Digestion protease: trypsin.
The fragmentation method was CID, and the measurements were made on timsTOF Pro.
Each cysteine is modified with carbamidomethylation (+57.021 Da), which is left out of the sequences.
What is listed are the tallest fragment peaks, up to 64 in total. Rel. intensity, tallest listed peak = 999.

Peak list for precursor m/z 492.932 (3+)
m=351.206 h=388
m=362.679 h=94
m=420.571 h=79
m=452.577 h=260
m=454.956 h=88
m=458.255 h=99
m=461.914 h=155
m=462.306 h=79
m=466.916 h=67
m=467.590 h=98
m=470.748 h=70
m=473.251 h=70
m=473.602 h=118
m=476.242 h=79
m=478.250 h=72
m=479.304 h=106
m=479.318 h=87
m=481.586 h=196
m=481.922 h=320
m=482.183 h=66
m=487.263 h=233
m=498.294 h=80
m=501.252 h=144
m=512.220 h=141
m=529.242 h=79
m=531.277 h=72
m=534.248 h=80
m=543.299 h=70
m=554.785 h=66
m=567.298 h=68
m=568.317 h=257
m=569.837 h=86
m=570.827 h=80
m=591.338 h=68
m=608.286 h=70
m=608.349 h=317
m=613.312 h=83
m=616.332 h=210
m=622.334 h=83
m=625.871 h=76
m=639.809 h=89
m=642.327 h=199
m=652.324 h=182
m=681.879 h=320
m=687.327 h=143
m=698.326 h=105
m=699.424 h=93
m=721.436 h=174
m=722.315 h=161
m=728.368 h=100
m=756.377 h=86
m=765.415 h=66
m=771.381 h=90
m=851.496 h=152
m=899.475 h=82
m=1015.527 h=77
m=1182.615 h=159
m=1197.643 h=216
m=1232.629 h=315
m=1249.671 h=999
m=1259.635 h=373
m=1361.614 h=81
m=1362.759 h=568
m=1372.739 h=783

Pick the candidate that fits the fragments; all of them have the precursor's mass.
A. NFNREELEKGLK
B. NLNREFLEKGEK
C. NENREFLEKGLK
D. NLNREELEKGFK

D.

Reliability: near certain
Annotated peaks: y3 (351.206); y4 (479.304); parent-17^3 (487.263); int(NREE) (529.242); y9^2 (568.317); y5 (608.349); y10-18^2 (616.332); y11^2 (681.879); y6 (721.436); b6 (756.377); y10 (1249.671); y11 (1362.759)